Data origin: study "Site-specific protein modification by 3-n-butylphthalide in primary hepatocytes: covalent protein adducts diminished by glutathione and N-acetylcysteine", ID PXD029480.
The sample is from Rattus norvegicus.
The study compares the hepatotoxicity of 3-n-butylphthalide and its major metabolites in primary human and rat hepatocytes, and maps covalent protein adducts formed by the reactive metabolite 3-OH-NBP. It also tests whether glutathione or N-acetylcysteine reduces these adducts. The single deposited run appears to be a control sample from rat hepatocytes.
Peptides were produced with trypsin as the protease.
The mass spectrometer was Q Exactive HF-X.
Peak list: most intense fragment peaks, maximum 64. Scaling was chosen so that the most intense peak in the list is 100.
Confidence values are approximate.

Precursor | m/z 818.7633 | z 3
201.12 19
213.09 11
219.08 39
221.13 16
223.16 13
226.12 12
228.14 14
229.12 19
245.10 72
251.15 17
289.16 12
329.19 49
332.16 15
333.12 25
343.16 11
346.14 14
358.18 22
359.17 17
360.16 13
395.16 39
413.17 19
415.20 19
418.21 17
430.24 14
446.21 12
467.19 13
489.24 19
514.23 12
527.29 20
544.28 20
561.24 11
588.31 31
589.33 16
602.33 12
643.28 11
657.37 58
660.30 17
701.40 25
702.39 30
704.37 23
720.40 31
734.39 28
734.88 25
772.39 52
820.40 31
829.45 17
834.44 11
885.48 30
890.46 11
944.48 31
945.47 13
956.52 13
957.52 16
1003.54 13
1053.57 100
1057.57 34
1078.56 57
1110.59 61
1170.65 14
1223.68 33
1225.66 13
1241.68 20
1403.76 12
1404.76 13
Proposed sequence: AM[Oxidation]NLDVLLTPM[Oxidation]LGPALDLNTPGR
ID confidence: near certain
Chemical formula: C106H180N28O34S2
Precursor mass error: +0.9 ppm
Matched intensity: 49%
Bonds covered: 16 of 22
Taxon: Rattus norvegicus
Neutral mass: 2453.268 Da
Fragment assignments: 329.19 [y3 +PGR]; 430.24 [y4 +T]; 544.28 [y5 +N]; 657.37 [y6 +L]; 772.39 [y7 +D]; 885.48 [y8 +L]; 956.52 [y9 +A]; 1053.57 [y10 +P]; 527.29 [y10²⁺]; 1110.59 [y11 +G]; 1223.68 [y12 +L]; 734.39 [y14²⁺ +PM[Oxidation]]; 219.08 [b2 +AM[Oxidation]]; 333.12 [b3 +N]; 446.21 [b4 +L]; 561.24 [b5 +D]; 660.30 [b6 +V]; 1403.76 [y14-CH4SO]; 702.39 [y14-CH4SO²⁺]; 643.28 [b6-NH3]; 418.21 [a4]; 226.12 [internal GPA]; 343.16 [internal NLD]; 358.18 [internal PM[Oxidation]L]; 415.20 [internal PM[Oxidation]LG]; 957.52 [y9 13C]; 1404.76 [y14-CH4SO 13C]